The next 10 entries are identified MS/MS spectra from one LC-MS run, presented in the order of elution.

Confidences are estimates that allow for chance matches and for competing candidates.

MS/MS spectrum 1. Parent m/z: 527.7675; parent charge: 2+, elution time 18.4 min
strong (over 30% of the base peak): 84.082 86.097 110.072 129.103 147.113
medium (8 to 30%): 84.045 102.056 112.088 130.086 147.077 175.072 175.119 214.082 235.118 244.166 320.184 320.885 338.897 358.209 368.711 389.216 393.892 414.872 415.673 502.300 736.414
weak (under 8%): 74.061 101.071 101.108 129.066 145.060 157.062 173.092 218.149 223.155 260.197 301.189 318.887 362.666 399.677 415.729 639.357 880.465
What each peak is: 147.113 [y1]; 218.149 [y2]; 389.216 [y5]; 502.300 [y6]; 639.357 [y7]; 320.184 [y7++]; 736.414 [y8]; 368.711 [y8++]; 880.465 [y10]; 175.072 [b2]; 129.103 [y1-H2O]; 130.086 [y1-NH3]; 157.062 [b2-H2O]; 214.082 [b3-H2O]; 147.077 [a2]; 84.082 [imm K-NH3]; 86.097 [imm L/I]; 101.108 [imm K]; 110.072 [imm H]
Rank 1: SSGSPHIGGGAK
Confidence: firm
Other candidates: none found

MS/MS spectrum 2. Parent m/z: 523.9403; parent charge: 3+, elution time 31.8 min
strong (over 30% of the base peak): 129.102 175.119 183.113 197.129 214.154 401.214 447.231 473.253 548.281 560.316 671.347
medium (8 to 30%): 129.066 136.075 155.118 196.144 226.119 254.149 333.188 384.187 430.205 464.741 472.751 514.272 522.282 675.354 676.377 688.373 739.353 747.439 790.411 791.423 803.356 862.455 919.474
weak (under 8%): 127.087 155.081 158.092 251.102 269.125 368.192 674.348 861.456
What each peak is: 175.119 [y1]; 333.188 [y3]; 447.231 [y4]; 560.316 [y5]; 688.373 [y6]; 129.102 [b2++]; 158.092 [y1-NH3]; 430.205 [y4-NH3]; 671.347 [y6-NH3]; 136.075 [imm Y]
Rank 1: KKIDYSM[Oxidation]QLNASR
Confidence: firm
Other candidates: none found

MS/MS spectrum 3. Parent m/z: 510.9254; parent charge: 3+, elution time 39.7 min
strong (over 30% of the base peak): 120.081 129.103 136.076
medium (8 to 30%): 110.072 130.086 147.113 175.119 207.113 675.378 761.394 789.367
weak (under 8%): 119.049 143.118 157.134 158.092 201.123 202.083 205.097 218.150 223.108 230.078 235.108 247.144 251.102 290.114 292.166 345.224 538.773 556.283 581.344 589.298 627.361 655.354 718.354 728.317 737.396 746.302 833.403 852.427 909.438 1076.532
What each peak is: 147.113 [y1]; 218.150 [y2]; 1076.532 [y10]; 538.773 [y10++]; 292.166 [b2]; 129.103 [y1-H2O]; 130.086 [y1-NH3]; 201.123 [y2-NH3]; 110.072 [imm H]; 136.076 [imm Y]
Rank 1: YKYSGVDHSYLAK
Confidence: good
Other candidates: none found

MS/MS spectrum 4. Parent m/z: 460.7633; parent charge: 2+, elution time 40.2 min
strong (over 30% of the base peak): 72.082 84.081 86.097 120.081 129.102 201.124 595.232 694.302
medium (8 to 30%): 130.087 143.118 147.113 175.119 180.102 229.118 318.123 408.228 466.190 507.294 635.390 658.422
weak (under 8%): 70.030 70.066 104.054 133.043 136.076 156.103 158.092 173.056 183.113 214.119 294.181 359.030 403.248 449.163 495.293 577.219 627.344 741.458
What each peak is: 147.113 [y1]; 294.181 [y2]; 408.228 [y4]; 627.344 [b7]; 129.102 [y1-H2O]; 130.087 [y1-NH3]; 495.293 [b5-H2O]; 72.082 [imm V]; 84.081 [imm K-NH3]; 86.097 [imm L/I]; 120.081 [imm F]
Rank 1: KGLVDGGFK
Confidence: good
Other candidates: none found

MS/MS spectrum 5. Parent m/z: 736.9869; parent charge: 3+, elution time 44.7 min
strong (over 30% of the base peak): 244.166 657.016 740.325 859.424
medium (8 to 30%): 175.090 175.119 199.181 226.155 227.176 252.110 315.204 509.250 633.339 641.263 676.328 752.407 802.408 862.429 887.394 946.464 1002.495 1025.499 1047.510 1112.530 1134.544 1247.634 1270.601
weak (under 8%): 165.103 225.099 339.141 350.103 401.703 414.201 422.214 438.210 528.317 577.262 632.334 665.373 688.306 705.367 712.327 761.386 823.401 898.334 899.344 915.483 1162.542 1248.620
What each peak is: 244.166 [y2]; 315.204 [y3]; 528.317 [y5]; 665.373 [y6]; 752.407 [y7]; 915.483 [y8]; 1002.495 [y9]; 1162.542 [y10]; 641.263 [b5]; 740.325 [b6]; 887.394 [b7]; 898.334 [b14++]; 226.155 [y2-H2O]; 414.201 [b4-CH4SO]; 577.262 [b5-CH4SO]; 676.328 [b6-CH4SO]; 823.401 [b7-CH4SO]; 339.141 [SHN internal]; 350.103 [SDM[Oxidation] internal]; 422.214 [HNVA internal]; 438.210 [SHNV internal]
Rank 1: KSDM[Oxidation]YVFC[Carbamidomethyl]C[Carbamidomethyl]SYSHNVAPK
Confidence: firm
Other candidates: none found

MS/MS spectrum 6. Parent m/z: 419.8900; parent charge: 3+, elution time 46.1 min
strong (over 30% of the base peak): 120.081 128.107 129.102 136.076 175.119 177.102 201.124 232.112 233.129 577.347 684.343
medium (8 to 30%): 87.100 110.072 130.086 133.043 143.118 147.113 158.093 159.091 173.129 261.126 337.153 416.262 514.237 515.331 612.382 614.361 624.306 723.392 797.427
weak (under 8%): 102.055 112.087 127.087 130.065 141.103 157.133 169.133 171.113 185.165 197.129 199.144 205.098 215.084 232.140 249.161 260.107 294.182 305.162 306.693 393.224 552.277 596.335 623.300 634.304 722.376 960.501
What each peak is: 175.119 [y1]; 514.237 [y4]; 684.343 [y6]; 797.427 [y7]; 201.124 [b2]; 158.093 [y1-NH3]; 205.098 [y3-H2O++]; 305.162 [y5-H2O++]; 173.129 [a2]; 110.072 [imm H]; 112.087 [imm R-NH3]; 136.076 [imm Y]
Rank 1: LSPYLGLSHDR
Confidence: firm
Other candidates: none found

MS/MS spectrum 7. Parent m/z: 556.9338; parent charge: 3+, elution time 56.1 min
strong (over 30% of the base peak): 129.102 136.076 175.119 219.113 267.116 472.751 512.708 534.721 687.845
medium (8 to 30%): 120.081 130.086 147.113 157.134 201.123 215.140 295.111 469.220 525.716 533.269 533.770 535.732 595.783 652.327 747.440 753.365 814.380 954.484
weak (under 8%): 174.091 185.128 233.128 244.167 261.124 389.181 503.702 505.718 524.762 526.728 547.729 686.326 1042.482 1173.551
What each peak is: 175.119 [y1]; 472.751 [y7++]; 595.783 [y9++]; 652.327 [y10++]; 687.845 [y11++]; 753.365 [y12++]; 295.111 [b2]; 686.326 [y5-NH3]; 814.380 [y6-NH3]; 267.116 [a2]; 157.134 [AL-CO internal]; 185.128 [AL internal]; 136.076 [imm Y]
Rank 1: YMALMDLQERNER
Confidence: firm
Other candidates: none found

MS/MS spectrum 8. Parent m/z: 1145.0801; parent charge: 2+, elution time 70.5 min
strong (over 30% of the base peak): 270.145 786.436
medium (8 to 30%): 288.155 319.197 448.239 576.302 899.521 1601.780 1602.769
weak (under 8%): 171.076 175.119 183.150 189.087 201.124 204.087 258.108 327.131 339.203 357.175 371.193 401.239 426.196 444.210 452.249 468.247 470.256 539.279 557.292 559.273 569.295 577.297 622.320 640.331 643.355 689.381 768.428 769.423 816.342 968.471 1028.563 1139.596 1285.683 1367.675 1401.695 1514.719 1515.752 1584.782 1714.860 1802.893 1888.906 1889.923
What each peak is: 319.197 [y3]; 448.239 [y4]; 576.302 [y5]; 689.381 [y6]; 786.436 [y7]; 899.521 [y8]; 1028.563 [y9]; 1285.683 [y11]; 1514.719 [y13]; 1601.780 [y14]; 1714.860 [y15]; 1888.906 [y17]; 189.087 [b2]; 288.155 [b3]; 401.239 [b4]; 201.124 [y2-NH3]; 559.273 [y5-NH3]; 768.428 [y7-H2O]; 769.423 [y7-NH3]; 1139.596 [y10-NH3]; 171.076 [b2-H2O]; 270.145 [b3-H2O]; 470.256 [b5-H2O]; 557.292 [b6-H2O]; 258.108 [EQ internal]; 339.203 [PLQ internal]; 371.193 [QEL internal]; 468.247 [QELP internal]; 569.295 [PLQET internal]; 640.331 [PLQETA internal]; 1889.923 [y17 M+1]
Rank 1: TSVISSISNDEQELPLQETAK
Confidence: firm
Other candidates: none found

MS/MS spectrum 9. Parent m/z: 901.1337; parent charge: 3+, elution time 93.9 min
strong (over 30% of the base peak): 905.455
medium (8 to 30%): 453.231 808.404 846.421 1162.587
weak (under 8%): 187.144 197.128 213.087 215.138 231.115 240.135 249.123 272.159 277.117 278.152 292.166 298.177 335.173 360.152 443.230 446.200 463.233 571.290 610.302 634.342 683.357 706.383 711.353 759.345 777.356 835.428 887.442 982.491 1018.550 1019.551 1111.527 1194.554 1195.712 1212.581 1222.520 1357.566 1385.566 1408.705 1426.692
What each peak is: 278.152 [y2]; 335.173 [y3]; 463.233 [y4]; 610.302 [y5]; 711.353 [y6]; 808.404 [y7]; 905.455 [y8]; 453.231 [y8++]; 1018.550 [y9]; 1162.587 [y11]; 292.166 [b2]; 706.383 [b6]; 835.428 [b7]; 982.491 [b8]; 1111.527 [b9]; 1212.581 [b10]; 1426.692 [b12]; 446.200 [y4-NH3]; 887.442 [y8-H2O]; 1194.554 [b10-H2O]; 1408.705 [b12-H2O]; 187.144 [TL-CO internal]; 197.128 [TL-H2O internal]; 215.138 [TL internal]; 231.115 [TF-H2O internal]; 249.123 [TF internal]; 272.159 [TLG internal]; 277.117 [EF internal]; 298.177 [SLP internal]; 443.230 [PPTF internal]; 571.290 [PPTFQ internal]; 1019.551 [y9 M+1]
Rank 1: YKIDSVEFETLTLGSLPPTFQGMK
Confidence: firm
Other candidates: none found

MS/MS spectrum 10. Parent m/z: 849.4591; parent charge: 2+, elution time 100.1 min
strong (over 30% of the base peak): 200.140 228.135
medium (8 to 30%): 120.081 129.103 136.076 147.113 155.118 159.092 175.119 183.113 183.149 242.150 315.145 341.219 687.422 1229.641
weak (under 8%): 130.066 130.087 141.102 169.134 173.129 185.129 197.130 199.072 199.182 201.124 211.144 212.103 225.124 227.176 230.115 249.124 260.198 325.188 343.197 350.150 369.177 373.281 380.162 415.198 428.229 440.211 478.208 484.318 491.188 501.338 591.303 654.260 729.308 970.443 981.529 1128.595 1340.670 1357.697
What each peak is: 147.113 [y1]; 260.198 [y2]; 373.281 [y3]; 501.338 [y4]; 687.422 [y5]; 981.529 [y7]; 1128.595 [y8]; 1229.641 [y9]; 1357.697 [y10]; 228.135 [b2]; 341.219 [b3]; 129.103 [y1-H2O]; 130.087 [y1-NH3]; 484.318 [y4-NH3]; 1340.670 [y10-NH3]; 200.140 [a2]; 199.182 [II-CO internal]; 212.103 [QT-H2O internal]; 227.176 [II internal]; 230.115 [QT internal]; 242.150 [IQ internal]; 249.124 [TF internal]; 315.145 [WQ internal]; 325.188 [IQT-H2O internal]; 343.197 [IQT internal]; 350.150 [YW internal]; 380.162 [TFM internal]; 428.229 [WQL internal]; 478.208 [YWQ internal]; 120.081 [imm F]; 136.076 [imm Y]; 159.092 [imm W]
Rank 1: NIIQTFMYWQLLK
Confidence: firm
Other candidates: none found

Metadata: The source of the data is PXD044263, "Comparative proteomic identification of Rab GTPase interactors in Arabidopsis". The analysed material came from Arabidopsis thaliana. The protease used was trypsin. For these measurements the instrument was Q Exactive.